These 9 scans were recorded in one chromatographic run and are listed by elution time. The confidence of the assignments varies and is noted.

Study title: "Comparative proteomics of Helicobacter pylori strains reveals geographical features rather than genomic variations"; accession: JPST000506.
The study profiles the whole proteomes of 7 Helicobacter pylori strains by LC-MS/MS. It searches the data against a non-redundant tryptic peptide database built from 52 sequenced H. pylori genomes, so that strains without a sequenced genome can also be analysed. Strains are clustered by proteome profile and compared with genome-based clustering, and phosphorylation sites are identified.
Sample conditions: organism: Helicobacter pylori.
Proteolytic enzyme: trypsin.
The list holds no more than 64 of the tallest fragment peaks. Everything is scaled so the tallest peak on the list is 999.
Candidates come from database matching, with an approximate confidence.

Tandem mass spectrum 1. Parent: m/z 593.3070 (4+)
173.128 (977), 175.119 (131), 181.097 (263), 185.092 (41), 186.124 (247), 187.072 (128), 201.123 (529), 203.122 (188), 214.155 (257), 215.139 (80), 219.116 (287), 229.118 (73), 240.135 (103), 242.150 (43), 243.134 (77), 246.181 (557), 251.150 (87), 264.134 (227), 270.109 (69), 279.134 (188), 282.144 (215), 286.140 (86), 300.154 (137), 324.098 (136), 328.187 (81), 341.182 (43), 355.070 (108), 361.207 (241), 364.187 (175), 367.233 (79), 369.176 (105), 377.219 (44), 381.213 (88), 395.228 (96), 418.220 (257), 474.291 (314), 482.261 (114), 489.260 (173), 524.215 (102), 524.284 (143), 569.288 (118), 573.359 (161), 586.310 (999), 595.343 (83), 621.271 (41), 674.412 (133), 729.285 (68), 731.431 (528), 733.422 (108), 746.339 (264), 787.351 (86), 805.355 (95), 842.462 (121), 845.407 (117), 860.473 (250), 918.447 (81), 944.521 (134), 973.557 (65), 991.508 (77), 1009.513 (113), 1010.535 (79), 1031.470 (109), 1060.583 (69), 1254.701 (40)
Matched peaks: none
Shortlist: not identified

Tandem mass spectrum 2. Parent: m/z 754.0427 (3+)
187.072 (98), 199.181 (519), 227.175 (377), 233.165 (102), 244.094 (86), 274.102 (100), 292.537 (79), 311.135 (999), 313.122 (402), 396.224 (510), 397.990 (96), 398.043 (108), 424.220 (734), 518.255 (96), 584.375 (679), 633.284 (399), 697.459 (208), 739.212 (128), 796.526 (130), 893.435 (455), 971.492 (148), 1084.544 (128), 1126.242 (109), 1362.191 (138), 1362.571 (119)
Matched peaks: none
Shortlist: none found

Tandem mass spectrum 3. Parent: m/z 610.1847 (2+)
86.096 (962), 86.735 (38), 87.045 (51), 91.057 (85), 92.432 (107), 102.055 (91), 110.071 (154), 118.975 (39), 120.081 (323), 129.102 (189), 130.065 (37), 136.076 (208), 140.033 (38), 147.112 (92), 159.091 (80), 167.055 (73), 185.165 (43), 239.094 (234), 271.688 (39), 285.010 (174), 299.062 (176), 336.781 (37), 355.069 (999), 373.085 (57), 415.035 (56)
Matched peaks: none
Shortlist: no confident match

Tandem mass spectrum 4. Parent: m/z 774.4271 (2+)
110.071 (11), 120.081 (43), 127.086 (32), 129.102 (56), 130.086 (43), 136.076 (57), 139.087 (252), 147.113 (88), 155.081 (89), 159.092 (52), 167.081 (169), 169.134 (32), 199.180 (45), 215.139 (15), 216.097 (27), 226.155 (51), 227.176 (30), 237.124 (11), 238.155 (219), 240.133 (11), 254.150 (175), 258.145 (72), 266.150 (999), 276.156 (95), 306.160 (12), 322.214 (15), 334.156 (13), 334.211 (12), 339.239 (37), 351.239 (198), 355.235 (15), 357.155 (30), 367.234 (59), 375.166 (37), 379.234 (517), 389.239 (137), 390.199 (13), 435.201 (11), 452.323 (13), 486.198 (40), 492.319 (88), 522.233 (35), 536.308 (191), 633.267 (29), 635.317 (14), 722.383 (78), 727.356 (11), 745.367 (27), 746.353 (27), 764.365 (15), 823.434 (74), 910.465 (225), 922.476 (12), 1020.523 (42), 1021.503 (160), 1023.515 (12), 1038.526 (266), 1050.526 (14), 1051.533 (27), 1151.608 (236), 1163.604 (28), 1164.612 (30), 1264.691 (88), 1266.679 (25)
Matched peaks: none
Shortlist: no peptide assigned

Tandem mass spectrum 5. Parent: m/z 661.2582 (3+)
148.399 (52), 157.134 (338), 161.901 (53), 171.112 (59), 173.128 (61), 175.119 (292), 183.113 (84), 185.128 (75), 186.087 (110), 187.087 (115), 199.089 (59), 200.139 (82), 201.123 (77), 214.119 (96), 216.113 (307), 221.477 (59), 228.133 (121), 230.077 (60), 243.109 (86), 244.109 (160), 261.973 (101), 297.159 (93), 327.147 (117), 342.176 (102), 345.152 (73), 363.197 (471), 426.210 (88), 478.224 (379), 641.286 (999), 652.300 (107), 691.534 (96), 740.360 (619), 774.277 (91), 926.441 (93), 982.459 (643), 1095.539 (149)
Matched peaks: none
Shortlist: not identified
A peptide near this m/z would explain some peaks: GWTVNLGGVLGGQVYDSTR [z=3] - 175.119 [y1+], 244.109 [b2+], 363.197 [y3+], 478.224 [y4+], 641.286 [y5+], 740.360 [y6+], 982.459 [y9+], 1095.539 [y10+]

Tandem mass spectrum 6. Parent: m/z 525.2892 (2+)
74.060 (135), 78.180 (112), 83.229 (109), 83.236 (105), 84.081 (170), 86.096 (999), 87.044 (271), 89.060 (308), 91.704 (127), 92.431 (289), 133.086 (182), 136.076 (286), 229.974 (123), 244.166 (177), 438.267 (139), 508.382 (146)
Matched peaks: 244.166 [y2+ +PK], 84.081 [immonium K-NH3], 86.096 [immonium L/I], 136.076 [immonium Y]
Shortlist:
* YGLLDLMPK (0.40)
* other (0.60)

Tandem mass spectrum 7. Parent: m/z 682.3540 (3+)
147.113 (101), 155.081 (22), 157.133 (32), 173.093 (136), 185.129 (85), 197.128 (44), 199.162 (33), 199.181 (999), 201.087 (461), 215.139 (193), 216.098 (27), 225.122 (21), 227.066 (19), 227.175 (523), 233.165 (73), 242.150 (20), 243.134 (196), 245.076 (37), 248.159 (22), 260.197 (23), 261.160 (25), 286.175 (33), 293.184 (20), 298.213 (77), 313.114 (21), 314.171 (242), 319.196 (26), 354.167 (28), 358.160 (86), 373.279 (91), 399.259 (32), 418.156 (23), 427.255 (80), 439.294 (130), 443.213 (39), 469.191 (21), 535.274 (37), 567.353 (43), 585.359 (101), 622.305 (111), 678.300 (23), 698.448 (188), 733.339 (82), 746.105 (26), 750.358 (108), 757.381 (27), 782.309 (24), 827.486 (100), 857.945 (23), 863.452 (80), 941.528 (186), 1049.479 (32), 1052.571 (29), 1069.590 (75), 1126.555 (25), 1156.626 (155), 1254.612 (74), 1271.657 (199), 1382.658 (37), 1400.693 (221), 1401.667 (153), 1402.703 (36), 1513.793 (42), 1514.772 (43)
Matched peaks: none
Shortlist: no confident match

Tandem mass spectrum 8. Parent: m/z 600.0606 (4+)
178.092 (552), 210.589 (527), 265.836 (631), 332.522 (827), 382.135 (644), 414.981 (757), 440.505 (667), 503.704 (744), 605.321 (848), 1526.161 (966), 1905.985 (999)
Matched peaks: none
Shortlist: none found

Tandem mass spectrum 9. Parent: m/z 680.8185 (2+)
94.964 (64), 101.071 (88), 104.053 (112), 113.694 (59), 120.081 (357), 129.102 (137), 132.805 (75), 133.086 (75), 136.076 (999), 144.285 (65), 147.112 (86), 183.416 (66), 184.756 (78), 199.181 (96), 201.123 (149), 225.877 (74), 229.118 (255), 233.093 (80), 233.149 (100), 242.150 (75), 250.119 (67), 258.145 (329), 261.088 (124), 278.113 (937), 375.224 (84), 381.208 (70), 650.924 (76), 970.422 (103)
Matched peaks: 147.112 [y1+ +K], 375.224 [y3+ +DL], 970.422 [y8+], 278.113 [b2+ +YN], 129.102 [y1-H2O+], 261.088 [b2-NH3+], 250.119 [a2+], 201.123 [internal DL-CO], 229.118 [internal DL], 104.053 [immonium M], 120.081 [immonium F], 136.076 [immonium Y]
Shortlist:
* YNIMGMFEDLK (0.70)
* other (0.30)